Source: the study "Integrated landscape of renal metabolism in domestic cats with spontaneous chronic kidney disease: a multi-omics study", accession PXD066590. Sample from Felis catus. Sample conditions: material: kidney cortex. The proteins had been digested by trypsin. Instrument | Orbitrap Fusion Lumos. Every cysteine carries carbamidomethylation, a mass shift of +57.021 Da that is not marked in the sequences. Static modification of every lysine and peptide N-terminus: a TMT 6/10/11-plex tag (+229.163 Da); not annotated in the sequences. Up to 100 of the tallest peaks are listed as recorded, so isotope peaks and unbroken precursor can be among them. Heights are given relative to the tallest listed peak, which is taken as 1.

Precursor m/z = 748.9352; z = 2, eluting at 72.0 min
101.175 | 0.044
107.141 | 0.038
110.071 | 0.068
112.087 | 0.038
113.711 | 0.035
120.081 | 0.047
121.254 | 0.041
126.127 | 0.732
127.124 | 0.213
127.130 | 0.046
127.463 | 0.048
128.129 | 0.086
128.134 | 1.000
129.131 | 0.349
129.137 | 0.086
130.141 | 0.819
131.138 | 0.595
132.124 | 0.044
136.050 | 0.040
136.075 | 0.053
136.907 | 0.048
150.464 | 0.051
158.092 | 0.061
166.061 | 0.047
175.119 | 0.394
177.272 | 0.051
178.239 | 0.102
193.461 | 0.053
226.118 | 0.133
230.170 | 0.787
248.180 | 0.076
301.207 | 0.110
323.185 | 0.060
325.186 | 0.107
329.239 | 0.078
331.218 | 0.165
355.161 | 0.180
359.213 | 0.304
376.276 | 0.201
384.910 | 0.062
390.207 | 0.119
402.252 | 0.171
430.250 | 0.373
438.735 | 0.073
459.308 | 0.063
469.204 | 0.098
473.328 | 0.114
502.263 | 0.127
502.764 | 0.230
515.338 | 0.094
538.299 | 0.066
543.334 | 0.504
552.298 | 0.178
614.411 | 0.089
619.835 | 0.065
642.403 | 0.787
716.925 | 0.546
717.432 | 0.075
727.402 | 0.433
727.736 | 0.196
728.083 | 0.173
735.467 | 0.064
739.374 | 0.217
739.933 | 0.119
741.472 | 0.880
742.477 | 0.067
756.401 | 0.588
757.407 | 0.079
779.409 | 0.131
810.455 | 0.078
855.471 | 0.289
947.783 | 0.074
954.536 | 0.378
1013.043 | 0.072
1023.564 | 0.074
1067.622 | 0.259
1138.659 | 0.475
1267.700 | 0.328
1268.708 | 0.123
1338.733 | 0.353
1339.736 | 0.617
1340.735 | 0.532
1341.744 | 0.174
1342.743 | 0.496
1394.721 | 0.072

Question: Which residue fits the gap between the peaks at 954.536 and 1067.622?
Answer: Subtraction gives 113.086, which matches the residue mass of leucine or isoleucine (L/I) (113.084).

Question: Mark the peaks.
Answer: 175.119 y1+ +R; 756.401 y6+; 855.471 y7+ +V; 954.536 y8+ +V; 1067.622 y9+ +L; 1138.659 y10+ +A; 359.213 b1+ +E; 430.250 b2+ +A; 543.334 b3+ +L; 642.403 b4+ +V; 741.472 b5+ +V; 158.092 y1-NH3+; 739.374 y6-NH3+; 331.218 a1+; 515.338 a3+; 614.411 a4+; 739.933 precursor-H2O++; 226.118 PQ internal; 325.186 VPQ internal; 355.161 PQE internal; 469.204 PQEN internal; 112.087 imm R-NH3; 230.170 whole tag; 126.127 reporter; 127.124 reporter; 127.130 reporter; 128.129 reporter; 128.134 reporter; 129.131 reporter; 129.137 reporter; 130.141 reporter; 131.138 reporter; 742.477 b5+ isotope; 757.407 y6+ isotope

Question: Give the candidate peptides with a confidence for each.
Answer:
  EALVVPQENIR, 99%